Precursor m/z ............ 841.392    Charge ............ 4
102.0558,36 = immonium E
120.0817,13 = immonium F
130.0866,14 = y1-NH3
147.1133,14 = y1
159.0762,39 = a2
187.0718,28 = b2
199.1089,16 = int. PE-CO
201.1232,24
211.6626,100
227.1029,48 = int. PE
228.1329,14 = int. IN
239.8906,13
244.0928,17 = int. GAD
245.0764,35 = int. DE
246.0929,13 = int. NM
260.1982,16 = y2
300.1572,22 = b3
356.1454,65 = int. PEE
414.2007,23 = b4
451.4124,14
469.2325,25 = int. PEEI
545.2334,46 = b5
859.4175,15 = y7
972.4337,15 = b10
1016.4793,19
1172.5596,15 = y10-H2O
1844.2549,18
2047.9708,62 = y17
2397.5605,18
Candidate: DAINMVEAGADEVPEEIM(ox)LEAIM(ox)FGHEEIK (prob. 85%)
Modifications: oxidation on M18 and oxidation on M23; Backbone bonds with an ion: 9 of 29; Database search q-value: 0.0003; Protein: Polyribonucleotide nucleotidyltransferase (pnp, P50849); Organism: Bacillus subtilis; Observed mass: 3361.539 Da; Stretches of unproven order: D1-A2, V6-A10, D11-V13, P14-M23, F24-E28

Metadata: Organism: Bacillus subtilis subsp. subtilis str. 168. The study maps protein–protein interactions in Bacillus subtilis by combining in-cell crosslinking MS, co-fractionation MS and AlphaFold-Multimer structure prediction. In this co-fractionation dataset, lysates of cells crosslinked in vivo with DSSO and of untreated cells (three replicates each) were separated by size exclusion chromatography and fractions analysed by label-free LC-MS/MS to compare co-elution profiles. Conditions of this sample: strain: 168. Protein digestion was performed with trypsin. Acquisition was done on Q Exactive.